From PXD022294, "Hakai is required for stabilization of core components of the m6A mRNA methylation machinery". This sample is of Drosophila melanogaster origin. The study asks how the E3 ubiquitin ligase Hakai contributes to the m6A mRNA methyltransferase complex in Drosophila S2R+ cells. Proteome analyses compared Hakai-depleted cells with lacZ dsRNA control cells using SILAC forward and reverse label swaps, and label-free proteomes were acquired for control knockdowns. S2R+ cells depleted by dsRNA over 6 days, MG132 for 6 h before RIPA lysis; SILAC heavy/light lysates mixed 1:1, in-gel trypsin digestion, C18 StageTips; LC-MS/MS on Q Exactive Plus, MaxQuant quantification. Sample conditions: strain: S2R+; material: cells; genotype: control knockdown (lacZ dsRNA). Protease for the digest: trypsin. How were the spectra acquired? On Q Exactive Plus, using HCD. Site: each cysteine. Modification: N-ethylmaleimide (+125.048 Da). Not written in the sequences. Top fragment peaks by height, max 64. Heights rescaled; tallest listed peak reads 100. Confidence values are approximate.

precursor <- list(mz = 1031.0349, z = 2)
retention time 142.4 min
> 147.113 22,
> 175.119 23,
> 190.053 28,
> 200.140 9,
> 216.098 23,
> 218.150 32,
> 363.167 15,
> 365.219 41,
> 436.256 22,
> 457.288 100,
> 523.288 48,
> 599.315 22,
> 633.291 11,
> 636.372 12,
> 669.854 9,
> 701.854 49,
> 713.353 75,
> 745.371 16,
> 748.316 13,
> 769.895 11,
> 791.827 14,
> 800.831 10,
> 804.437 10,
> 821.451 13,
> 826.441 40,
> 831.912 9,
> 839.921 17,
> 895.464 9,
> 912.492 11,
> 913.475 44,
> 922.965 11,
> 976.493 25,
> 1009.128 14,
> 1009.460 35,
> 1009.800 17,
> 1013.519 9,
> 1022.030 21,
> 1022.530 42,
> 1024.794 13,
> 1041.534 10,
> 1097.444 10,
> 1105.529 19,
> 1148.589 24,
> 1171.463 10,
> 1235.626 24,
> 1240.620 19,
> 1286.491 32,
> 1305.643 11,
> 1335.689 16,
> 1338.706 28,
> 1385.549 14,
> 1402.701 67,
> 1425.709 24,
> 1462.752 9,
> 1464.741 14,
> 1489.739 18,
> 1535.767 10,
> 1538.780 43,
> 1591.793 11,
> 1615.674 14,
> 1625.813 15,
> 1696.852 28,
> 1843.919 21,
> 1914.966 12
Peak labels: 713.35 -> b6, 523.29 -> y5, 913.48 -> b8, 1538.78 -> b14, 1022.53 -> parent-NH3 2+, 365.22 -> y3, 826.44 -> b7, 218.15 -> y2, 1696.85 -> b16, 1148.59 -> y11, 1235.63 -> y12, 1425.71 -> b13, 599.32 -> b5, 147.11 -> y1, 436.26 -> y4, 1022.03 -> parent-H2O 2+, 1843.92 -> b17, 1240.62 -> b11, 839.92 -> b16-H2O 2+, 1625.81 -> b15, 821.45 -> y8, 636.37 -> y6, 1914.97 -> b18, 769.90 -> b14 2+, 1591.79 -> y15, 1462.75 -> y14, 200.14 -> y2-H2O, 895.46 -> b8-H2O
Ranked matches:
1) AREIENISPTENAISAFAK (confidence 0.99)
Formula: C89H145N25O31
Calculated monoisotopic mass: 2060.0538 Da
Mass error: +0.7 ppm
Matched intensity: 49%
Backbone bonds with an ion: 12 of 18
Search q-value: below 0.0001
From protein: FI07923p (Karybeta3, Q9VN44)
Neutral mass: 2060.055 Da